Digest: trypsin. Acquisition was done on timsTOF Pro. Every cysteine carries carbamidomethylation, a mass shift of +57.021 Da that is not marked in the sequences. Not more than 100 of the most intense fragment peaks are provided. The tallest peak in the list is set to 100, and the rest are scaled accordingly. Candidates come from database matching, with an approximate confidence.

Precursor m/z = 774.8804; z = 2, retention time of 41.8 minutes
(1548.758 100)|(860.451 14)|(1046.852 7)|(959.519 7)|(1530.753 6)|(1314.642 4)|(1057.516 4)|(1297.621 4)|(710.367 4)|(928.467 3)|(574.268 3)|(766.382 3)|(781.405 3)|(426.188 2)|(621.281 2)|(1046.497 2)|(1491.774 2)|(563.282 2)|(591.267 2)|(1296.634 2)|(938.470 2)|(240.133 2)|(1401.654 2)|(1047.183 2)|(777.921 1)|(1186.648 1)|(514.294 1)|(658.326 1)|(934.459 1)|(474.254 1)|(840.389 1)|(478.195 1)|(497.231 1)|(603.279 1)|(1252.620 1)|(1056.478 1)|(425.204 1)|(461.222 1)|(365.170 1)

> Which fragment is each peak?
- 603.279: b5-H2O
- 621.281: b5
- 658.326: b11^2+
- 710.367: y6
- 766.382: prec-NH3^2+
- 781.405: y7
- 928.467: y8
- 1056.478: b9-NH3
- 1057.516: y9
- 1296.634: y11-H2O
- 1297.621: b11-H2O
- 1314.642: y11
- 1401.654: y12

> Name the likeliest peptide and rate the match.
FSEKEFASFLESK, 0.99

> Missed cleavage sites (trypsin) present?
Missed after K4; count 1.

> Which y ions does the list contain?
y6, y7, y8, y9, y11 and y12.